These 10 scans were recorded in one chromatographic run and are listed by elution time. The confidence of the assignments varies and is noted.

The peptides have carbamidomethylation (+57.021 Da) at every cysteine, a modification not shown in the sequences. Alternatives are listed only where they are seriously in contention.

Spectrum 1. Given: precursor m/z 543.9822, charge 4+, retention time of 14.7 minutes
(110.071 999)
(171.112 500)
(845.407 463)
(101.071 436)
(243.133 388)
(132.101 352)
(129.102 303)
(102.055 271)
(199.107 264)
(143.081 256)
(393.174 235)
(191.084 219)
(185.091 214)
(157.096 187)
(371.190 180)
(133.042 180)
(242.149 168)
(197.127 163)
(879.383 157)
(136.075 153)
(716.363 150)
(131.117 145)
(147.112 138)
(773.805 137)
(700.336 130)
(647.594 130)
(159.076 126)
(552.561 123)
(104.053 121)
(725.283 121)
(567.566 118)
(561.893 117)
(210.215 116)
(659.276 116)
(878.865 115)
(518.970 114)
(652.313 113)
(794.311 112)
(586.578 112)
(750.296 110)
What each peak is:
Imm-Q	101.071
Imm-E	102.055
Imm-M	104.053
Imm-H	110.071
y1	132.101
Imm-C(cam)	133.042
a2	171.112
b2	199.107
y2-H2O	243.133
y3-H2O	371.190
y14^2	878.865
y7	879.383
Suggested sequence: TPSMCQDHHTVHTDHQEL (60%)

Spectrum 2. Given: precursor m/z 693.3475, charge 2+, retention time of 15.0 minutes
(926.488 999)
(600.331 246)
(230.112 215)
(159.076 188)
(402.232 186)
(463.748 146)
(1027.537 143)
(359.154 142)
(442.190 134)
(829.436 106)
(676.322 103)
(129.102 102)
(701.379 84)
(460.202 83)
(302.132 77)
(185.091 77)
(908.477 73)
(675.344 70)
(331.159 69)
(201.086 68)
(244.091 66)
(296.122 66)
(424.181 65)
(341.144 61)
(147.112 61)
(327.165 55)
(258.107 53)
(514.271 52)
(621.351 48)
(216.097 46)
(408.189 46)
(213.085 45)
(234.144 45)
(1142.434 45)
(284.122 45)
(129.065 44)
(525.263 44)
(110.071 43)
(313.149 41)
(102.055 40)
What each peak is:
Imm-E	102.055
int. GA	129.065
y1-H2O	129.102
y1	147.112
b2	159.076
int. AE	201.086
b3	230.112
y2	234.144
int. GAE	258.107
int. AET-H2O	284.122
int. AET	302.132
int. TPGA	327.165
a4	331.159
b4-H2O	341.144
b4	359.154
y4	402.232
b5-H2O	442.190
b5	460.202
y10^2	463.748
y11^2	514.271
int. PGATPT	525.263
y6	600.331
y7	701.379
y9	829.436
y10-H2O	908.477
y10	926.488
y11	1027.537
Suggested sequence: TGAETPGATPTPASK (99%)
Chemical formula: C58H96N16O23
Backbone bonds with an ion: 10 of 14
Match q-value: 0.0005

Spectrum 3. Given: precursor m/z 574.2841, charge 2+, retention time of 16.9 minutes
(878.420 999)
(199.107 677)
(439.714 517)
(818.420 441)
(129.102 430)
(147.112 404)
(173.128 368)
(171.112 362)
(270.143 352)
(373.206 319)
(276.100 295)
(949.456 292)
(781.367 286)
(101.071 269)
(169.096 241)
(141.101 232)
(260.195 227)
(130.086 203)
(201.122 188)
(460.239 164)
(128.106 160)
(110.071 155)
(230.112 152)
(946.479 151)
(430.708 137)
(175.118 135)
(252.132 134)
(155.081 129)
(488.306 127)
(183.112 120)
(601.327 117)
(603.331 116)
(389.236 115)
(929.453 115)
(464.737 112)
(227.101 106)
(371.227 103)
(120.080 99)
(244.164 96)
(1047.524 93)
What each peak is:
y1-H2O	129.102
y1-NH3	130.086
int. PA-CO	141.101
y1	147.112
int. PG	155.081
int. PA	169.096
a2	171.112
b2	199.107
int. PE	227.101
b3-H2O	252.132
b3	270.143
y3	373.206
y8-H2O^2	430.708
y8^2	439.714
y4	460.239
y7	781.367
y8	878.420
y9	949.456
Suggested sequence: TPAPGTYSPEK (99%)
Chemical formula: C51H78N12O18
Backbone bonds with an ion: 6 of 10
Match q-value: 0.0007

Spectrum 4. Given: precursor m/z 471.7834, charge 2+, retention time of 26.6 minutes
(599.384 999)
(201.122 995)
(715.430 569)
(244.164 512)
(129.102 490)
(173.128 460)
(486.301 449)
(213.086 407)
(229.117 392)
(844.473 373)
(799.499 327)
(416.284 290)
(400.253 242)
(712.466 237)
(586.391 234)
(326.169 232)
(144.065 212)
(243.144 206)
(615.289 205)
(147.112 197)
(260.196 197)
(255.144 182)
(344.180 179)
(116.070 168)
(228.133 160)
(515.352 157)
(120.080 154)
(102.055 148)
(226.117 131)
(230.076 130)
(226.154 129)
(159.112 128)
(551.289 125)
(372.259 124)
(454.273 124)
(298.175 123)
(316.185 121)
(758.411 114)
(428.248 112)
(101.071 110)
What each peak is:
a1	116.070
y1-H2O	129.102
b1	144.065
y1	147.112
int. SL-CO	173.128
int. SL	201.122
b2-H2O	213.086
y2-H2O	226.154
int. LN	228.133
int. NK	243.144
y2	244.164
a3	316.185
b3-H2O	326.169
b3	344.180
y3	372.259
y7^2	400.253
int. SLLN	428.248
y4	486.301
y5	599.384
y6	712.466
y7	799.499
Suggested sequence: [Acetyl]-TSLLNKPK (99%)
Chemical formula: C42H75N11O13
Backbone bonds with an ion: 7 of 7
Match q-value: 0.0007

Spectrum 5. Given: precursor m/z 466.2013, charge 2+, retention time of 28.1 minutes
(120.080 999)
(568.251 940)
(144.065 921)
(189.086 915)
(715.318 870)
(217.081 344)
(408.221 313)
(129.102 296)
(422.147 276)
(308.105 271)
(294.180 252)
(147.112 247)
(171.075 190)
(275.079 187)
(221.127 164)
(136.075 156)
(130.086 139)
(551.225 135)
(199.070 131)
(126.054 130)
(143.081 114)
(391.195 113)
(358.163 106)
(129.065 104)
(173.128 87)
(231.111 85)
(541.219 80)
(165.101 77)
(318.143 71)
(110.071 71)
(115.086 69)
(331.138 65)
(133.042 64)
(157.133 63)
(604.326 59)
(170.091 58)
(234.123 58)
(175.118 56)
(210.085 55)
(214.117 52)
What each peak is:
Imm-F	120.080
y1-H2O	129.102
y1-NH3	130.086
Imm-C(cam)	133.042
y1	147.112
a2	189.086
b2-H2O	199.070
b2	217.081
int. CN	275.079
y2	294.180
int. FC	308.105
y5^2	358.163
y3-NH3	391.195
y3	408.221
int. FCN	422.147
y4-NH3	551.225
y4	568.251
y5	715.318
Suggested sequence: DTFCNFK (99%)
Chemical formula: C41H58N10O13S
Backbone bonds with an ion: 5 of 6
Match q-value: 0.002

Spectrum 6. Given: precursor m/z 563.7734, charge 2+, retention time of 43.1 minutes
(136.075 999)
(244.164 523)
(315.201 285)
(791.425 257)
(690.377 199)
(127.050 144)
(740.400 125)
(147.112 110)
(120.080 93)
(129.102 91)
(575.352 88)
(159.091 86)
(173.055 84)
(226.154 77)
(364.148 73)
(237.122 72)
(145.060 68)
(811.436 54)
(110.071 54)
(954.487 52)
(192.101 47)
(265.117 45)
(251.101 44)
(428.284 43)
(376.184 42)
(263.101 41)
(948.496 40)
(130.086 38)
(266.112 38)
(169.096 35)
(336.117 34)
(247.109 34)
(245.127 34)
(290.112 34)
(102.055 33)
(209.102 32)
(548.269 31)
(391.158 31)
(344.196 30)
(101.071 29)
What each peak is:
Imm-F	120.080
y1-H2O	129.102
y1-NH3	130.086
Imm-Y	136.075
a2	145.060
y1	147.112
int. AP	169.096
b2	173.055
y2-H2O	226.154
int. YT-CO	237.122
y2	244.164
int. DF	263.101
int. YT	265.117
y3	315.201
b3	336.117
int. TDF	364.148
int. DFI	376.184
y4	428.284
y5	575.352
y6	690.377
y7	791.425
y8	954.487
Suggested sequence: GDYTDFIAPK (99%)
Chemical formula: C52H75N11O17
Backbone bonds with an ion: 8 of 9
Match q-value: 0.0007

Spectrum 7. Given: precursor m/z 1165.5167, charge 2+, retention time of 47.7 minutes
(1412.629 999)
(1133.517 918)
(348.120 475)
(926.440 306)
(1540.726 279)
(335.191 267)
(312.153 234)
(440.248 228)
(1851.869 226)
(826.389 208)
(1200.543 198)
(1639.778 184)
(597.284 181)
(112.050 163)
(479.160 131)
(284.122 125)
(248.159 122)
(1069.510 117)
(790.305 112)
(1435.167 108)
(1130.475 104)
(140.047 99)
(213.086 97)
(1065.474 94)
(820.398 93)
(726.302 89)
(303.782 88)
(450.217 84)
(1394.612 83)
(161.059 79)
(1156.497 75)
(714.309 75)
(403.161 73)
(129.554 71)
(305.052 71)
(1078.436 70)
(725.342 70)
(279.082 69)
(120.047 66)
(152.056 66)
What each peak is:
int. PD	213.086
y2	248.159
int. M[Oxidation]M	279.082
b3-CH4SO	284.122
int. PDV	312.153
y3	335.191
b3	348.120
int. PDVK	440.248
y4	450.217
b4	479.160
y5	597.284
y6	725.342
b7	790.305
y15^2	820.398
y7	826.389
y17^2	926.440
y19^2	1065.474
y10	1069.510
b10	1130.475
prec-CH4SO^2	1133.517
y11	1200.543
y13-H2O	1394.612
y13	1412.629
y14	1540.726
y15	1639.778
y17	1851.869
Suggested sequence: AEM[Oxidation]MPDVKPDMSGVTQFDSTK (98%)
Chemical formula: C97H156N24O36S3
Backbone bonds with an ion: 14 of 20
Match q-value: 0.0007

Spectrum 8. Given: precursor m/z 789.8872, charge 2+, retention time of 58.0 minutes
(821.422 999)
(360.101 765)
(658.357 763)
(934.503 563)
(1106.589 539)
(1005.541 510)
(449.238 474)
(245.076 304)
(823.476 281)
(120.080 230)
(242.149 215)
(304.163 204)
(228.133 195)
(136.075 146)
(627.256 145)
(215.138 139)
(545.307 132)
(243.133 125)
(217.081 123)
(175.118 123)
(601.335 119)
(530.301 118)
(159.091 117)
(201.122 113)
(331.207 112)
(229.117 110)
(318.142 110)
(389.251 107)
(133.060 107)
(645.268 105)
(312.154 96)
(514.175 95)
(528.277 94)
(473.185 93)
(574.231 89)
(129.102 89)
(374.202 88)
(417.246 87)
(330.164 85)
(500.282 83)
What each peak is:
Imm-Y	136.075
y1	175.118
int. DL-CO	201.122
int. LT	215.138
a2	217.081
int. DL	229.117
b2	245.076
int. DLT-H2O	312.154
int. DLT	330.164
y3	331.207
b3	360.101
int. TALY	449.238
b4	473.185
y5	530.301
b5	574.231
y6	601.335
b6-H2O	627.256
b6	645.268
y7	658.357
y8	821.422
y9	934.503
y10	1005.541
y11	1106.589
Suggested sequence: DEDLTALYGAAQGVR (99%)
Chemical formula: C67H107N19O25
Backbone bonds with an ion: 11 of 14
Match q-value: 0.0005

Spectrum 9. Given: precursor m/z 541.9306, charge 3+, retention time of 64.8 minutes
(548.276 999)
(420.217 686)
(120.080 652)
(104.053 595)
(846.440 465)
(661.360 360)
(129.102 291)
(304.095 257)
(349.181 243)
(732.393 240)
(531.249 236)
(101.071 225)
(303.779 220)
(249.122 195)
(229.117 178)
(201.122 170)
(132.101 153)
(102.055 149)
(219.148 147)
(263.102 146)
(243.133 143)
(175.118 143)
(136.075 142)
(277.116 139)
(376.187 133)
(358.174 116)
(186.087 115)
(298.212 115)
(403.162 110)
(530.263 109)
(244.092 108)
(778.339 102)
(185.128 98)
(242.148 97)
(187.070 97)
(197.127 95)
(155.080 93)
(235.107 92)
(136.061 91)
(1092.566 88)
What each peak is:
Imm-Q	101.071
Imm-E	102.055
Imm-M	104.053
Imm-F	120.080
y1	175.118
int. AL	185.128
int. NA	186.087
int. VE-CO	201.122
int. VE	229.117
int. LQ	242.148
int. EF-CO	249.122
int. EF	277.116
b3	304.095
y3	349.181
int. VEF-H2O	358.174
int. VEF	376.187
b4	403.162
y4	420.217
y5-H2O	530.263
y5-NH3	531.249
y5	548.276
y6	661.360
y7	732.393
b7	778.339
y8	846.440
y10	1092.566
Suggested sequence: GDMVEFVNALQASSR (99%)
Chemical formula: C68H110N20O24S
Backbone bonds with an ion: 10 of 14
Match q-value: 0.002

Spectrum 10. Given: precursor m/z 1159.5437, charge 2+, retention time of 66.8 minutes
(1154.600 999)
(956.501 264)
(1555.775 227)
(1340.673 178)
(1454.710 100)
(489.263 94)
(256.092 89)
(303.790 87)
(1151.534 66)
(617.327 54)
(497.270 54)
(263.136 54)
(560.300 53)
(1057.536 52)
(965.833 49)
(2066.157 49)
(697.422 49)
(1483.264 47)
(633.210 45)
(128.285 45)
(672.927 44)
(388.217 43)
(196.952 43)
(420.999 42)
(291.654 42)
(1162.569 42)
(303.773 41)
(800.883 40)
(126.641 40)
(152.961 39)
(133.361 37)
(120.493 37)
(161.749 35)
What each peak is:
b3-H2O	256.092
y4	388.217
y5	489.263
y6	560.300
b6-NH3	633.210
y10	956.501
y11	1057.536
y12	1154.600
y13	1340.673
y14	1454.710
y15	1555.775
Suggested sequence: GSEFNDITNWPTPGELATSGPK (90%)
Chemical formula: C102H152N26O36
Backbone bonds with an ion: 9 of 21
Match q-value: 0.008

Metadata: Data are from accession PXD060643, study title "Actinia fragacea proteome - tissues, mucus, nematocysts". In terms of species, the sample is from Actinia fragacea. Recorded for this sample: extract: SDT buffer protein extract, trypsin digest. The digestion used trypsin. Mass spectrometer: Q Exactive HF. Fragmentation method: HCD.